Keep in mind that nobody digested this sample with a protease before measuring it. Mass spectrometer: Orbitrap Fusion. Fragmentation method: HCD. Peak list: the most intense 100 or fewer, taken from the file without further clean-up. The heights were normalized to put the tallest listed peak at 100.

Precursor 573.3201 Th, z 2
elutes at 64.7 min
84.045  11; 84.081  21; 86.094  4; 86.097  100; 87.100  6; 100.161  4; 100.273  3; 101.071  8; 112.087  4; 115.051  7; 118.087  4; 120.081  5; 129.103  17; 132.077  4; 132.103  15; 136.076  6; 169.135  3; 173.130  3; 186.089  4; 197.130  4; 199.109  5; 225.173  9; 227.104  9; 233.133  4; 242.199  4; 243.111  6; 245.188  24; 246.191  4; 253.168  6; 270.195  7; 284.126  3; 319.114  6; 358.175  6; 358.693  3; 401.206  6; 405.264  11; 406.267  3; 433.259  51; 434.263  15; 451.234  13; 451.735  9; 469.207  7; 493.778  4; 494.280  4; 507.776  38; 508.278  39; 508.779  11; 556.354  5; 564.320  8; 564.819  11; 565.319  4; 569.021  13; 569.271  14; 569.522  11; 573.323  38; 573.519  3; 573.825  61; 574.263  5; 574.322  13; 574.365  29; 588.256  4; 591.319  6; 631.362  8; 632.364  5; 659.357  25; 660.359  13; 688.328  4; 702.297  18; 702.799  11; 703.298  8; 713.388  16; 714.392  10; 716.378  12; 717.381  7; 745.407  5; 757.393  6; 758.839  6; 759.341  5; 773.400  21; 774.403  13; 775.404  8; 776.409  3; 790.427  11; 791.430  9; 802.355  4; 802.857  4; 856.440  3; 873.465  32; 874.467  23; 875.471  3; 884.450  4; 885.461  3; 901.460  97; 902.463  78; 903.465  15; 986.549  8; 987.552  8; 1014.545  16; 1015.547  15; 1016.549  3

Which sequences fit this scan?
RLYPEGGQLL, probability 99%

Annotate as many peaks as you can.
84.045	Imm-E-H2O
86.097	Imm-L/I
87.100	Imm-L/I M+1
101.071	Imm-Q
112.087	Imm-R-NH3
115.051	int(GG)
132.103	y1
136.076	Imm-Y
186.089	int(GQ)
199.109	int(PE-CO)
227.104	int(PE)
242.199	a2
243.111	int(GGQ)
245.188	y2
246.191	y2 M+1
253.168	b2-NH3
270.195	b2
284.126	int(PEG)
358.693	b6^2+
405.264	a3
406.267	a3 M+1
433.259	b3
434.263	b3 M+1
451.234	b8^2+
451.735	b8^2+ M+1
469.207	int(PEGGQ)
507.776	b9^2+
508.278	b9^2+ M+1
508.779	b9^2+ M+2
564.320	prec-H2O^2+
564.819	prec-H2O^2+ M+1
565.319	prec-H2O^2+ M+2
573.323	prec^2+
631.362	a5
632.364	a5 M+1
659.357	b5
660.359	b5 M+1
713.388	y7
714.392	y7 M+1
716.378	b6
717.381	b6 M+1
745.407	a7
773.400	b7
774.403	b7 M+1
775.404	b7 M+2
776.409	b7 M+3
873.465	a8
874.467	a8 M+1
875.471	a8 M+2
901.460	b8
902.463	b8 M+1
903.465	b8 M+2
986.549	a9
987.552	a9 M+1
1014.545	b9
1015.547	b9 M+1
1016.549	b9 M+2

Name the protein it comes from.
Sestrin-2 (SESN2, P58004), residues 354 to 363.

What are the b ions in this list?
b2, b3, b5, b6, b7, b8 and b9.

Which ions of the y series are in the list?
y1, y2 and y7.